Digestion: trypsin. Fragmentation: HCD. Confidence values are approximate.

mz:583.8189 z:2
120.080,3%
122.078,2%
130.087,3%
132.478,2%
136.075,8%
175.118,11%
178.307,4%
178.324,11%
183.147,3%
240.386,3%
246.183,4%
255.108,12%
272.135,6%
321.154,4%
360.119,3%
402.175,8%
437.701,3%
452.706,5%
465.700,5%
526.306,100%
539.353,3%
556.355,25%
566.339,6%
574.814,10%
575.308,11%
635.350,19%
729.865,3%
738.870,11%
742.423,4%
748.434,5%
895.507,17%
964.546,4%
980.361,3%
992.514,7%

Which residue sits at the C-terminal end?
Arginine, symbol R.

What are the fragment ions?
Imm-F = 120.08, Imm-Y = 136.08, y1 = 175.12, b2-NH3 = 255.11, b2 = 272.14, y2-NH3 = 321.15, b3-NH3 = 402.18, y8²⁺ = 526.31, parent-H2O²⁺ = 574.81, parent-NH3²⁺ = 575.31, y5 = 635.35, b6 = 742.42, y6 = 748.43, y7 = 895.51, b8 = 992.51

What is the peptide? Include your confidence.
DRFLPISYR - near certain, 99%

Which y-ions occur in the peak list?
y1, y5, y6, y7 and y8.

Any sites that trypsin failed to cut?
1 left uncut: after R2.

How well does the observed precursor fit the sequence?
m/z calculated: 583.8195. Resulting error: -1.0 ppm.

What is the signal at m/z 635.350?
m/z 635.350 is identified as y5, representing the last 5 residues (PISYR), charge 1+.